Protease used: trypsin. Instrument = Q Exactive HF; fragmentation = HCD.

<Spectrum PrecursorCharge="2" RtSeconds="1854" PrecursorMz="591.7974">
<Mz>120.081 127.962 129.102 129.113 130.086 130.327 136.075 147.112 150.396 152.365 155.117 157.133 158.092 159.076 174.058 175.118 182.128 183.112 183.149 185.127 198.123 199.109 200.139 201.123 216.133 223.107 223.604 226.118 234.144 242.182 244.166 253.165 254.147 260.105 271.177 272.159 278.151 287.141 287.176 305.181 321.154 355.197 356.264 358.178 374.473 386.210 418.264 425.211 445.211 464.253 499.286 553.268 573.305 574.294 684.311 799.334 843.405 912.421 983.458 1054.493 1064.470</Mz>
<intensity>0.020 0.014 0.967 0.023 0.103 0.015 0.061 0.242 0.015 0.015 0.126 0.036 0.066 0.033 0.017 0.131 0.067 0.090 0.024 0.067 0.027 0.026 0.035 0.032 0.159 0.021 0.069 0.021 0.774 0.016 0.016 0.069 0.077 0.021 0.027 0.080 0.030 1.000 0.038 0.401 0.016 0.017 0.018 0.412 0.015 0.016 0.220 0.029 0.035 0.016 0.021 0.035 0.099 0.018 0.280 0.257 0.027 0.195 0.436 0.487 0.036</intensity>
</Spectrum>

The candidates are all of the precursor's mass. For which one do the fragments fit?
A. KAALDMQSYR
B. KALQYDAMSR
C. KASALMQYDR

Which one? A, KAALDMQSYR.

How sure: 0.99
Explained peaks: 175.12 [y(1)]; 425.21 [y(3)]; 553.27 [y(4)]; 684.31 [y(5)]; 799.33 [y(6)]; 912.42 [y(7)]; 983.46 [y(8)]; 1054.49 [y(9)]; 200.14 [b(2)]; 271.18 [b(3)]; 499.29 [b(5)]; 158.09 [y(1)-NH3]; 321.15 [y(2)-NH3]; 182.13 [b(2)-H2O]; 183.11 [b(2)-NH3]; 253.17 [b(3)-H2O]; 254.15 [b(3)-NH3]; 129.11 [imm(R)]; 136.08 [imm(Y)]